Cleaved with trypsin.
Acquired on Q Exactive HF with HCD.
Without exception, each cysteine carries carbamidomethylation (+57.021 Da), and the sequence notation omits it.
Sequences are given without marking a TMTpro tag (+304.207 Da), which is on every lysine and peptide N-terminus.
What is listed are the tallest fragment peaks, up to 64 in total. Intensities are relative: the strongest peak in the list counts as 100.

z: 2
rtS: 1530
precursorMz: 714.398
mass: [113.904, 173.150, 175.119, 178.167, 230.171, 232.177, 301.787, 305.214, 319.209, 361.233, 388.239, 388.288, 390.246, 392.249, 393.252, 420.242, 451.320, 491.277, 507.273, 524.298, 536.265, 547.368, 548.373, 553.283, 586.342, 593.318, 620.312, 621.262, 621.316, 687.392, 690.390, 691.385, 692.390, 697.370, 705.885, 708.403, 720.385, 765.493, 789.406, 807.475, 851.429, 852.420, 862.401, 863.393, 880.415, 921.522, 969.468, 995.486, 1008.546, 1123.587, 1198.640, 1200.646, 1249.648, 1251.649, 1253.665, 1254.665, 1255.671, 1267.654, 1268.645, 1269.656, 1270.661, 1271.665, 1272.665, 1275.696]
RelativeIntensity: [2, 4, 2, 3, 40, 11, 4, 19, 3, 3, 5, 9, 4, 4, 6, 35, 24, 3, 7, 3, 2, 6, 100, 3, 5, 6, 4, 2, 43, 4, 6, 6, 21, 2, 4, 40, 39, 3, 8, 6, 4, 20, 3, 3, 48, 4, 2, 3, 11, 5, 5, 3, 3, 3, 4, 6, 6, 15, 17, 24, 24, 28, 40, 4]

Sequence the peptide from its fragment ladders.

A precursor at m/z 714.398 with charge 2+ means a neutral mass of 1426.781 Da.

Series: y; read from: C-terminus; start: water plus a proton (19.018):
y1 451.320: +432.302 = K(+304.21)
y2 548.373: +97.053 = P
y3 708.403: +160.030 = C(+57.02)
y4 807.475: +99.072 = V
y5 921.522: +114.047 = N
y6 1008.546: +87.024 = S
Mass difference, last y ion to MH+: 419.24 = D with the terminal +304.21

The b ions, taken from the N-terminus, build up from a proton (1.007):
b1 420.242: +419.235 = D with the terminal +304.21
b2 507.273: +87.031 = S
b3 621.316: +114.043 = N
b4 720.385: +99.069 = V
b5 880.415: +160.030 = C(+57.02)
How far from the last b ion to MH+ minus water? 529.36 = possibly K(+304.21) + P

Calculated mass 1426.774 Da; matched peptide DSNVCPK.

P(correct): 99%
Annotated peaks: 305.214 intact tag; 392.249 a1; 420.242 b1; 451.320 y1; 507.273 b2; 548.373 y2; 593.318 a3; 621.316 b3; 690.390 y3-H2O; 692.390 a4; 705.885 p-NH3(2+); 708.403 y3; 720.385 b4; 807.475 y4; 852.420 a5; 862.401 b5-H2O; 863.393 b5-NH3; 880.415 b5; 921.522 y5; 1008.546 y6